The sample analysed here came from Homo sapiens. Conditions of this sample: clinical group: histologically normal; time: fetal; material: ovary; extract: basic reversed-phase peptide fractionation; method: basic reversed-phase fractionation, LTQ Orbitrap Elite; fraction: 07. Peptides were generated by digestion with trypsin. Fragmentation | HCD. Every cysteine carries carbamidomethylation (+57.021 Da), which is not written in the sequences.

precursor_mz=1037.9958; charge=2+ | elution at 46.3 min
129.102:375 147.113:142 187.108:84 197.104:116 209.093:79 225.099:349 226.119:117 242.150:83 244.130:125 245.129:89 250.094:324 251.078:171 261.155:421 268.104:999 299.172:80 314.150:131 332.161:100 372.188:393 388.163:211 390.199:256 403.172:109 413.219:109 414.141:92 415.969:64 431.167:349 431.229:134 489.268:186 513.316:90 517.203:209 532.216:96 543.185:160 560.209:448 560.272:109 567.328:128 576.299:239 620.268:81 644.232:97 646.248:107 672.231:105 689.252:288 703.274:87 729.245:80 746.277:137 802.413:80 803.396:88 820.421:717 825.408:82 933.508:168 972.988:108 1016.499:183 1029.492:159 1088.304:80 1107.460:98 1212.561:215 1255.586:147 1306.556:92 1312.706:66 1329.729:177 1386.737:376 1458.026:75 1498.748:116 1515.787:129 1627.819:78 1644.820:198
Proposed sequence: [+43.0058]-SHYEEGPGKNLPFSVENK
Conf.: confident, 99%
PTMs: carbamylation on the N-terminus
Elemental formula: C91H135N25O31
Calculated monoisotopic mass: 2073.9756 Da
Intensity explained: 70%
Species: Homo sapiens
Order taken from the database: P7-N10, P12-F13
Annotated peaks: 147.113 (y1), 261.155 (y2), 390.199 (y3), 489.268 (y4), 576.299 (y5), 820.421 (y7), 933.508 (y8), 1329.729 (y12), 1386.737 (y13), 1515.787 (y14), 1644.820 (y15), 972.988 (y17²⁺), 268.104 (b2), 431.167 (b3), 560.209 (b4), 689.252 (b5), 746.277 (b6), 1255.586 (b11), 129.102 (y1-H2O), 244.130 (y2-NH3), 372.188 (y3-H2O), 802.413 (y7-H2O), 803.396 (y7-NH3), 1312.706 (y12-NH3), 1498.748 (y14-NH3), 1627.819 (y15-NH3), 250.094 (b2-H2O), 403.172 (a3), 532.216 (a4), 1029.492 (parent-NH3²⁺), 187.108 (int(SV)), 245.129 (int(PF)), 314.150 (int(PFS-H2O)), 332.161 (int(PFS)), 431.229 (int(PFSV)), 560.272 (int(PFSVE))